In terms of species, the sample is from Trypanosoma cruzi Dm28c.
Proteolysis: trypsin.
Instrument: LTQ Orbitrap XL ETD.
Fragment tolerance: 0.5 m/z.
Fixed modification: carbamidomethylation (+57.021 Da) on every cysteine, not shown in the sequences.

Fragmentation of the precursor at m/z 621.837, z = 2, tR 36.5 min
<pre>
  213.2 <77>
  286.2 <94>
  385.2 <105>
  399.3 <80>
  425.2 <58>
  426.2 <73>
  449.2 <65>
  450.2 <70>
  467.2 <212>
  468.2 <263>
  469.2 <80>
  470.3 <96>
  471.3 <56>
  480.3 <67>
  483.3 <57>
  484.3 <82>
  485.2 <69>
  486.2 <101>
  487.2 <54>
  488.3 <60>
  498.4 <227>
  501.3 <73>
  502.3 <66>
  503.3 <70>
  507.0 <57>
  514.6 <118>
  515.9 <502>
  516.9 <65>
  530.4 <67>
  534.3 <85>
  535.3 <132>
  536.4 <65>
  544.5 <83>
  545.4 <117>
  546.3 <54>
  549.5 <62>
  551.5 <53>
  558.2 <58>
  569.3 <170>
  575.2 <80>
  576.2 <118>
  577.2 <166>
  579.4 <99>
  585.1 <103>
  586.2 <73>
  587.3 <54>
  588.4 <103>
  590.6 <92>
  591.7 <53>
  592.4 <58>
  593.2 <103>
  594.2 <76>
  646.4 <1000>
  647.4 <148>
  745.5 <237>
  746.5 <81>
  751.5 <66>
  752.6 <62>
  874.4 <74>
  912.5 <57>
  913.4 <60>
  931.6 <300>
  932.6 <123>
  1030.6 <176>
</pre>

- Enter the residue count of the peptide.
  Peptide length = 12 residues.

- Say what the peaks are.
  646.4,y6
745.5,y7 +V
931.6,y9 +GE
1030.6,y10 +V
515.9,y10^2
213.2,b2 +VL
498.4,b5 +VGE
480.3,b5-H2O
579.4,b6-H2O
647.4,y6 isotope
746.5,y7 isotope
932.6,y9 isotope

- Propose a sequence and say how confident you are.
  - VLVGEVPSEASR 99%